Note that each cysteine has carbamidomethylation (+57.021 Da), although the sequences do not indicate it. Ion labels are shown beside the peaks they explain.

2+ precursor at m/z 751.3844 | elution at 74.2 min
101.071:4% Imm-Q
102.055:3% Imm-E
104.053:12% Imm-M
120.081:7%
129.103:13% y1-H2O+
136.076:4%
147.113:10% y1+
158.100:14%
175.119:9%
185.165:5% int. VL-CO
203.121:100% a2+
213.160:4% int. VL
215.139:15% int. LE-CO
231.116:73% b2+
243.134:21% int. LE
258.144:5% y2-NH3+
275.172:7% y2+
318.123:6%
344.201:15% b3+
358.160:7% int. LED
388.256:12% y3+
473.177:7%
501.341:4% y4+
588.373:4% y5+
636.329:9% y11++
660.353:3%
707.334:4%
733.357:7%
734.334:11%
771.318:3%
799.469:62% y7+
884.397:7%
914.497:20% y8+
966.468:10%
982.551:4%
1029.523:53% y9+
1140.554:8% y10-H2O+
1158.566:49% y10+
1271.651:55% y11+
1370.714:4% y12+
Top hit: MVLEDDPNSLLQK - 99%
Mods: none
Calculated monoisotopic mass: 1500.7494 Da
Share of listed intensity explained: 86%
Cleavages seen: 11 of 12
Observed mass: 1500.754 Da
Order not fixed by the main ion series: P7-N8

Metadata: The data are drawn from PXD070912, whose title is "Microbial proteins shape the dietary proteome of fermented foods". Recorded for this sample: material: tempeh; extract: SDS lysate, S-Trap tryptic peptides. Digestion protease: trypsin. The instrument in this experiment was Orbitrap Exploris 480; ions were fragmented by HCD.